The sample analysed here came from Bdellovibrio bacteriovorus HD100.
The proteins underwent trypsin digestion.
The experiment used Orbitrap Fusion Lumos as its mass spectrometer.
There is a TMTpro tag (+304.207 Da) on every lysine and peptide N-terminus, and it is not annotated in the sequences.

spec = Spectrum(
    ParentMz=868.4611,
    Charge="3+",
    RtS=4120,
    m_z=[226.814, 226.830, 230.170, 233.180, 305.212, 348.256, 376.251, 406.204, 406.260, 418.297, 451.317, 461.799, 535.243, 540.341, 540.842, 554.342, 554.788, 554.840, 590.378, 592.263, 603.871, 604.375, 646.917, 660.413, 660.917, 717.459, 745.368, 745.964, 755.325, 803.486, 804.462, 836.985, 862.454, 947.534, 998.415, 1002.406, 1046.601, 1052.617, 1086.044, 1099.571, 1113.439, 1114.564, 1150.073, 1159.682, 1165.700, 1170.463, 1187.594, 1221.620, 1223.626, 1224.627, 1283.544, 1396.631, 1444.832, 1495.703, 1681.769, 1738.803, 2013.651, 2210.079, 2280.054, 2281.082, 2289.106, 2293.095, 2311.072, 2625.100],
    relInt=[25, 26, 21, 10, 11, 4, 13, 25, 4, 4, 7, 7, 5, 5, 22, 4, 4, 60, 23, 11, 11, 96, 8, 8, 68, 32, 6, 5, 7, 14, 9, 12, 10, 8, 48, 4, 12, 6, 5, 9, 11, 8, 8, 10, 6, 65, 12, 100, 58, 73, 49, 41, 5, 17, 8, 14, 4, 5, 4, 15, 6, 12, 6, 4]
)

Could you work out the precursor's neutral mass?
Neutral mass = 3 × (m/z − 1.00728) = 2602.361 Da.

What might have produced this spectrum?
AGKGWVIIGDENYGEGSSR (almost certain, 99%)

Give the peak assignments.
406.204 y4, 535.243 y5 +E, 592.263 y6 +G, 755.325 y7 +Y, 998.415 y9 +EN, 1113.439 y10 +D, 1170.463 y11 +G, 1283.544 y12 +I, 1396.631 y13 +I, 1495.703 y14 +V, 1681.769 y15 +W, 1738.803 y16 +G, 1086.044 y17++ +K, 1114.564 y18++ +G, 376.251 b1 +A, 461.799 b4++ +GKG, 554.840 b5++ +W, 604.375 b6++ +V, 660.917 b7++ +I, 717.459 b8++ +I, 745.964 b9++ +G, 803.486 b10++ +D, 1099.571 b15++, 2210.079 y18-H2O, 348.256 a1, 862.454 parent-H2O+++, 305.212 whole tag

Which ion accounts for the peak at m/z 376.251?
The peak at m/z 376.251 is assigned to b1, which represents the first residue (A), charge 1+.

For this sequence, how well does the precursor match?
The calculated m/z comes out at 868.4618, for an error of -0.8 ppm.

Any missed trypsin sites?
1 in total, after K3.